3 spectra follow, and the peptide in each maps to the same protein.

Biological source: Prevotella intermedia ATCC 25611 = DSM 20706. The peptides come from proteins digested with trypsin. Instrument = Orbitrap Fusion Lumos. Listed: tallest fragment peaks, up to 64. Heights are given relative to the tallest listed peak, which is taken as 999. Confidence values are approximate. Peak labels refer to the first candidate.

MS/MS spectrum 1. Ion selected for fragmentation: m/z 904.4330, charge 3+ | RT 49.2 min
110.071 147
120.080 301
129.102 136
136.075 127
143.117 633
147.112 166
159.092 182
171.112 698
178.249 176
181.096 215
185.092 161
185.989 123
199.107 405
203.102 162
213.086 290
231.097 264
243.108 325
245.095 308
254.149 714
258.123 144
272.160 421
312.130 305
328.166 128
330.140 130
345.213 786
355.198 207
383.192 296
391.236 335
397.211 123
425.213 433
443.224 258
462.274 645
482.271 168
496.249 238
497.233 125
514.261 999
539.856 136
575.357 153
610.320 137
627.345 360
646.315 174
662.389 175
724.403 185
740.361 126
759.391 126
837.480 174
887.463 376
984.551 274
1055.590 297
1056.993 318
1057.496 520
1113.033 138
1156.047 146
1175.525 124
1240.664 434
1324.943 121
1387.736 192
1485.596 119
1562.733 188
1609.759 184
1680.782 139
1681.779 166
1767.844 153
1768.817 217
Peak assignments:
345.213  y3
254.149  b3-H2O
171.112  b2
143.117  a2
1057.496  y18 2+ isotope
1240.664  y11
272.160  b3
199.107  int(PT)
1056.993  y18 2+
120.080  imm F
1055.590  y9
383.192  b4-H2O
213.086  int(TE-H2O)
984.551  y8
231.097  int(TE)
181.096  int(PT-H2O)
1387.736  y12
724.403  y6
1609.759  y13
837.480  y7
482.271  y4
1681.779  y14 isotope
147.112  y1
203.102  int(TE-CO)
110.071  imm H
1156.047  y20 2+
1680.782  y14
129.102  y1-H2O
1175.525  b21-NH3 2+
397.211  int(PTPT)
Potential peptides:
1. GITEPTPTFSAC[Cysteinyl]FGQAFLELHPTK [highly likely, 90%]

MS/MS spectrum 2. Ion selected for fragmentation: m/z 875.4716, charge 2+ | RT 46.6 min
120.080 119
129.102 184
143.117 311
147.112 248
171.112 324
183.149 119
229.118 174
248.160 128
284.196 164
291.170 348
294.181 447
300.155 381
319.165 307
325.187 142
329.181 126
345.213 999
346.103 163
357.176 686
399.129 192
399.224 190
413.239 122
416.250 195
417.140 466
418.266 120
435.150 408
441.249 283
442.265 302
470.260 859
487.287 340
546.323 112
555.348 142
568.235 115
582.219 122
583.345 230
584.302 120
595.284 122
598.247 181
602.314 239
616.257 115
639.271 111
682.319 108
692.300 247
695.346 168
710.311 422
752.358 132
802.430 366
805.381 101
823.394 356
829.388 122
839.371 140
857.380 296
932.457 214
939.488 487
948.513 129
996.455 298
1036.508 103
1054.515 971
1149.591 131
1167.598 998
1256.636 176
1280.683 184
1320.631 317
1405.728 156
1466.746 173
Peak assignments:
345.213  y3
1167.598  y11
1054.515  y10
470.260  b5
939.488  y9
300.155  int(IDA)
802.430  y8
487.287  y5
171.112  b2
143.117  a2
442.265  a5
147.112  y1
602.314  y6
583.345  b6
416.250  y4
399.224  b4
1280.683  y12
129.102  y1-H2O
229.118  int(ID)
1466.746  y14
284.196  b3
1405.728  b14
555.348  a6
1149.591  y11-H2O
948.513  b9
248.160  y2
413.239  int(IIDA)
584.302  y11 2+
1036.508  y10-H2O
Potential peptides:
1. GIIDAILN[Deamidated]HSIDAAPTK [almost certain, 99%]

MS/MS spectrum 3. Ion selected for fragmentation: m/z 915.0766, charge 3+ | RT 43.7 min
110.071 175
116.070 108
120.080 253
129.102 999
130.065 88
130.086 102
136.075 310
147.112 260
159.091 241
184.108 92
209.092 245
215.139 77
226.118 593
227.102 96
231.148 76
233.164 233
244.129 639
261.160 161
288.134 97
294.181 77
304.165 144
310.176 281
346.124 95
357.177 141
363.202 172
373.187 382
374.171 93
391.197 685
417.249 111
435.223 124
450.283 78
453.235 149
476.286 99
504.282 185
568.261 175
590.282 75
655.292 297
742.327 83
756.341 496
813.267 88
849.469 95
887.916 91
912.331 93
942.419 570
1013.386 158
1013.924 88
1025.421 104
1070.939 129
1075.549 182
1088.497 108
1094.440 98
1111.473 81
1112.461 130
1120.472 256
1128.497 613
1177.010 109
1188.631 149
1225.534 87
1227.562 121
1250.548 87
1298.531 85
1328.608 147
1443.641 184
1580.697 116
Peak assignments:
129.102  y1-H2O
391.197  b3
244.129  b2
1128.497  y8
226.118  b2-H2O
942.419  y7
756.341  y6
373.187  b3-H2O
136.075  imm Y
655.292  y5
310.176  y2
147.112  y1
1120.472  y18 2+
120.080  imm F
159.091  imm W
233.164  int(FI-CO)
504.282  b4
1443.641  y11
110.071  imm H
568.261  y4
363.202  a3
261.160  int(FI)
453.235  y3
1328.608  y10
1070.939  y17 2+
435.223  y3-H2O
1227.562  y9
1580.697  y12
1177.010  y19 2+
130.086  y1-NH3
476.286  a4
288.134  int(WT)
227.102  b2-NH3
346.124  int(SDE[Methyl])
374.171  b3-NH3
1250.548  y20 2+
1111.473  y8-NH3
Potential peptides:
1. DKFIVDDENSHDTVWWTSDE[Methyl]YK [highly likely, 90%]

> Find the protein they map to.
Phosphoenolpyruvate carboxykinase (ATP) (pckA, A0A2D3L7E1).

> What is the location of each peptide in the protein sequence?
DKFIVDDENSHDTVWWTSDEYK (66-87), GITEPTPTFSACFGQAFLELHPTK (394-417), GIIDAILNHSIDAAPTK (454-470).

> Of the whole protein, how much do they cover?
Residue count: 63 covered of 537 total (12%).